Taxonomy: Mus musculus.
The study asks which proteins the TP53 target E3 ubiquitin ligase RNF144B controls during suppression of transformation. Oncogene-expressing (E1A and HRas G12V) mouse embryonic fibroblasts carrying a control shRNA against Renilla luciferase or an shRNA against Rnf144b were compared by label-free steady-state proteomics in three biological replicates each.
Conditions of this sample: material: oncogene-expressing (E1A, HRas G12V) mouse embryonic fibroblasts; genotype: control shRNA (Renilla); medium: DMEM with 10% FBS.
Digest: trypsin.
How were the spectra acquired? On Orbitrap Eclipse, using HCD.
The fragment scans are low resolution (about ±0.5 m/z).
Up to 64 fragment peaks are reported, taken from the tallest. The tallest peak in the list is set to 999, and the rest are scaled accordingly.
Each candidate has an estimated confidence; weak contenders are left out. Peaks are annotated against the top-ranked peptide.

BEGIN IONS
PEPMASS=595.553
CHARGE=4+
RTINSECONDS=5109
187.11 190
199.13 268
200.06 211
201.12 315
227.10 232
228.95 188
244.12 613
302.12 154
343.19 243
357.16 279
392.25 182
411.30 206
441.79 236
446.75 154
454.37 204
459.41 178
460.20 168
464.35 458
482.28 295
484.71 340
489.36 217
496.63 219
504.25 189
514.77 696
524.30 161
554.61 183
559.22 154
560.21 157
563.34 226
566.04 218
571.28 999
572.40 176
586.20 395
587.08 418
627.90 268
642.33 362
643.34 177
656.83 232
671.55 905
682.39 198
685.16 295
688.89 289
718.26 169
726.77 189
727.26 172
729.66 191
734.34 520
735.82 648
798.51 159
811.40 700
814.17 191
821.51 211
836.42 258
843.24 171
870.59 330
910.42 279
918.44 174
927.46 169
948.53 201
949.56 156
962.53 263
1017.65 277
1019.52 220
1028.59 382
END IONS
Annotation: 343.19: y5^2, 464.35: y7^2, 514.77: y8^2, 563.34: b10^2, 571.28: y9^2, 627.90: y10^2, 642.33: y16^3, 671.55: y11^2, 682.39: b6, 685.16: y5, 735.82: y12^2 or b19^3, 798.51: y6, 811.40: b7, 910.42: b8, 927.46: y7, 962.53: y16^2, 1028.59: y8
Peptide candidates:
1) TGC(cam)HLLEVQSIITELC(cam)HNVR (high, 99%)
Modified residues: carbamidomethylation on C3 and carbamidomethylation on C16 | Elemental formula: C100H167N31O32S2 | Monoisotopic mass: 2378.1835 Da | Neutral mass: 2378.183 Da | Order taken from the database: T1-H4, C16-R20